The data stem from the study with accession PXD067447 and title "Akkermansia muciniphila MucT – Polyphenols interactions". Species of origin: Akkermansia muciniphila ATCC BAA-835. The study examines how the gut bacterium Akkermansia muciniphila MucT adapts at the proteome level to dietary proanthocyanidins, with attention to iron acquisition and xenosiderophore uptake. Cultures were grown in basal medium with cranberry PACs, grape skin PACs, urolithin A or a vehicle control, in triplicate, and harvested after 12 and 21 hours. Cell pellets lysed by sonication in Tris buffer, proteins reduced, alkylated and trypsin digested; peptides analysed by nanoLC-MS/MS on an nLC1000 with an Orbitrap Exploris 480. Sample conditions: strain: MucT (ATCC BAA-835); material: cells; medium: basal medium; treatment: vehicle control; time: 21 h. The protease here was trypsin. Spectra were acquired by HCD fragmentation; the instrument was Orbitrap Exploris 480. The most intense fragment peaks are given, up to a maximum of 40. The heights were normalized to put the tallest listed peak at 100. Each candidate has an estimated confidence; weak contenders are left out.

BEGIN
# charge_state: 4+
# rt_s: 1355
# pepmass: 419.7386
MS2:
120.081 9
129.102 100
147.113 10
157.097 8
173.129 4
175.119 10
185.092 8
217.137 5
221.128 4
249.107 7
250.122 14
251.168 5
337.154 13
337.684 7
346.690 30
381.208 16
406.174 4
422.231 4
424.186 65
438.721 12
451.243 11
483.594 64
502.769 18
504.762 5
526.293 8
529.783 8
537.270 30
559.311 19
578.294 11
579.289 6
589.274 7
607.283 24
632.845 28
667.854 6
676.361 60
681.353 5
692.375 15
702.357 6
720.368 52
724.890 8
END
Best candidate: VKPSFLKDMEAVRR (confident, 99%)
Modified residues: none
Calculated mass: 1674.9239 Da
Intensity explained: 38%
Bonds covered: 10 of 13
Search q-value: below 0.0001
Protein: oligopeptidase A (Amuc_2167, B2UPU6)
Location: 306-319
Taxon: Akkermansia muciniphila
Precursor neutral mass: 1674.925 Da
Matched peaks: immonium F = 120.081, y1+ = 175.119, y4++ = 251.168, y6++ = 381.208, y10+++ = 422.231, y7++ = 438.721, y11+++ = 451.243, y12+++ = 483.594, y8++ = 502.769, y13+++ = 526.293, y9++ = 559.311, y10++ = 632.845, y11-NH3++ = 667.854, y11++ = 676.361, y12++ = 724.890
Looks chimeric with: TFRDSLISSCK, 3+, precursor 419.55. Ions: y1+ = 147.113, y2+ = 250.122, y3+ = 337.154, y4+ = 424.186, y5+ = 537.270, b5+ = 607.283, b6+ = 720.368